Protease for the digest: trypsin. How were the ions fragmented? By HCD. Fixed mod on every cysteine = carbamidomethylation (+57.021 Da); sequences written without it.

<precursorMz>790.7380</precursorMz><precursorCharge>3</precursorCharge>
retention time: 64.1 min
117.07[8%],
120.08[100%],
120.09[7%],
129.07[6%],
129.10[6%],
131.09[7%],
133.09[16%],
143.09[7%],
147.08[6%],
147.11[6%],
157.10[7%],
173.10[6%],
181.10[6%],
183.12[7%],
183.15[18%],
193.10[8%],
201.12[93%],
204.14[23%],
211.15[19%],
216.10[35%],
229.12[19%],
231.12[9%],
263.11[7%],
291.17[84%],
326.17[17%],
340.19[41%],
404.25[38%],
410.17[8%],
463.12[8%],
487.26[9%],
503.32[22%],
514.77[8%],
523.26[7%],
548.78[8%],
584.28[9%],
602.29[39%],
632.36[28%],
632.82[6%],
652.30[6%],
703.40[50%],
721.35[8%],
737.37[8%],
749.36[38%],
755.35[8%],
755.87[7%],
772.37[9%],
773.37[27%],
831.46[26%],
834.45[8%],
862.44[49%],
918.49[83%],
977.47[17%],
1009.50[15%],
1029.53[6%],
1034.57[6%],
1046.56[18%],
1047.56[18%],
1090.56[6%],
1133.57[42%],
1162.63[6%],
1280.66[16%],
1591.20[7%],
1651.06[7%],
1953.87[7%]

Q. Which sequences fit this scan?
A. DLPLEFDFLFSQSQAEVISGK
Reliability: 99%

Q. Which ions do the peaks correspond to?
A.
120.08 immonium F
129.10 y1-18
147.11 y1
183.15 int LP-28
201.12 a2
204.14 y2
211.15 int LP
216.10 int SQ
229.12 b2
263.11 int FD
291.17 y3
326.17 b3
340.19 int PLE
404.25 y4
410.17 int FDF
487.26 int PLEF
503.32 y5
514.77 y10-18^2
523.26 int FDFL
602.29 int PLEFD
632.36 y6
703.40 y7
749.36 int PLEFDF
831.46 y8
918.49 y9
977.47 b8
1029.53 y10-17
1046.56 y10
1047.56 y10 M+1
1090.56 b9
1280.66 y12

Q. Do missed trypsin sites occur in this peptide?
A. Zero.

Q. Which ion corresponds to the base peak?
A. That's immonium F at m/z 120.08, in other words the immonium ion of phenylalanine.

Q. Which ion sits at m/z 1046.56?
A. That's y10 at m/z 1046.56, in other words the last 10 residues (QSQAEVISGK), charge 1+.

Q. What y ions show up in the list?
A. y1, y2, y3, y4, y5, y6, y7, y8, y9, y10 and y12.